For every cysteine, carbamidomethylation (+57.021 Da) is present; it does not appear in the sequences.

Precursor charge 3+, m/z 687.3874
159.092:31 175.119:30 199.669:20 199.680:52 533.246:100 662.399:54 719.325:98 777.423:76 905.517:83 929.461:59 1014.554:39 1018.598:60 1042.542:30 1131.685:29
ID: GRGFDWPLLIKDFNLLR
Posterior probability: 0.99
Monoisotopic mass: 2059.1367 Da | Error: +1.8 ppm | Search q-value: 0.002 | Species: Rattus norvegicus | Measured neutral mass: 2059.140 Da | Stretches of unproven order: G1-D5, P7-L8, F13-L16
Matched peaks: 159.092 immonium W, 175.119 y1, 533.246 b5, 662.399 y5, 719.325 b6, 777.423 y6, 905.517 y7, 929.461 b8, 1014.554 a9, 1018.598 y8, 1042.542 b9, 1131.685 y9

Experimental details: Sample: Rattus norvegicus. Scent marks, urine or clitoral gland extracts diluted in 25 mM ammonium bicarbonate, in-solution trypsin digestion; nanoLC C18 (50 cm) 3-40% acetonitrile gradient, Q Exactive or Q Exactive HF, DDA top-10 HCD, label-free quantification. Sample details: method: nanoLC-MS/MS, data-dependent acquisition, label-free. Digestion of the proteins employed trypsin.